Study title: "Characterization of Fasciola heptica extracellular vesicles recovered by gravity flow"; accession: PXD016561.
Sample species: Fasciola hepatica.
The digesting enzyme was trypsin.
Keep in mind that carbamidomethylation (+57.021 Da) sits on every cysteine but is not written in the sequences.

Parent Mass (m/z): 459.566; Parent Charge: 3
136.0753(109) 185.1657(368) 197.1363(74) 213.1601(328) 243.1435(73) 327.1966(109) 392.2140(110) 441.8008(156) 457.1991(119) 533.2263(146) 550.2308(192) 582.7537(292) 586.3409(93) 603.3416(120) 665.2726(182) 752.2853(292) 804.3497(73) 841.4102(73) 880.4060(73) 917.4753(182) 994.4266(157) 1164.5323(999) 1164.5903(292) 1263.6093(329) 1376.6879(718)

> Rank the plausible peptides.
{"LVVANKSDMEDR": 0.99}

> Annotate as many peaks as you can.
m/z 185.1657: a2
m/z 213.1601: b2
m/z 243.1435: internal NK
m/z 533.2263: y9^2
m/z 550.2308: y4
m/z 752.2853: y6
m/z 994.4266: y8
m/z 1164.5323: y10
m/z 1263.6093: y11
m/z 1376.6879: parent

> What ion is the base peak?
m/z 1164.5323 represents y10, namely the last 10 residues (VANKSDMEDR), charge 1+.

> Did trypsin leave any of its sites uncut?
After K6; 1 in total.